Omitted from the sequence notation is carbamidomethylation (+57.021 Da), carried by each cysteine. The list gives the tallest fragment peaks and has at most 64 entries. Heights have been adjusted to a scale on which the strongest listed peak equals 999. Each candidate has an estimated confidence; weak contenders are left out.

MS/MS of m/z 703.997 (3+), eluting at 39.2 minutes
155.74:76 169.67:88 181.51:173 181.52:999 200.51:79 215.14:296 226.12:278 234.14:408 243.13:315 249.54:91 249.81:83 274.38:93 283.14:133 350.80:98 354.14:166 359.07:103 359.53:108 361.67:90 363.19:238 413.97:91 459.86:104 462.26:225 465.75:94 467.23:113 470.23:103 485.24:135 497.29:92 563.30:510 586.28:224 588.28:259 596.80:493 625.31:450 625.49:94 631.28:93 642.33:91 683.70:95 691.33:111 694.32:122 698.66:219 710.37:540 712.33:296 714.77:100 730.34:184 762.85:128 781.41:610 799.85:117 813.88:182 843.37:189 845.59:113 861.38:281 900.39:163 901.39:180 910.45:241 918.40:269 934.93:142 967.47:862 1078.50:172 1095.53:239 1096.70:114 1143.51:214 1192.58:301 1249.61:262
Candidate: LEGGGATGSMGPQGEAFTVESK
Conf.: very strong, 99%
Lower-ranked matches: none in contention
Molecular formula: C88H140N24O34S | Share of listed intensity explained: 68% | Bonds covered: 15 of 21 | Protein match: Uncharacterized protein (CHLRE_01g025400v5, A0A2K3E6E5) | Residues: 3397-3418 | Protein's organism: Chlamydomonas reinhardtii | Residues the ladder does not order: L1-E2, G3-A6, G8-S9, S21-K22
Ion assignments: 215.14 a2, 226.12 int PQ, 234.14 y2, 243.13 b2, 283.14 int GPQ, 363.19 y3, 462.26 y4, 467.23 b6-H2O, 485.24 b6, 563.30 y5, 586.28 b7, 588.28 y11-NH3++, 596.80 y11++, 625.31 y12++, 710.37 y6, 712.33 b9-H2O, 730.34 b9, 762.85 y15++, 781.41 y7, 843.37 b10-H2O, 861.38 b10, 900.39 b11-H2O, 901.39 b11-H2O M+1, 910.45 y8, 918.40 b11, 967.47 y9, 1078.50 y10-NH3, 1095.53 y10, 1143.51 b13, 1192.58 y11, 1249.61 y12

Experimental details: Species sampled: Chlamydomonas reinhardtii. The study determines the structure of retrograde intraflagellar transport trains in Chlamydomonas cilia using cryo-electron tomography and in situ cross-linking mass spectrometry. Cilia from a temperature-sensitive dynein-2 mutant, shifted to the restrictive temperature to enrich retrograde trains, were cross-linked with DSSO during deciliation. Size-exclusion fractions of the digest were analysed by LC-MS in two independent preparations. The peptides result from digestion with trypsin. Source instrument: Orbitrap Eclipse.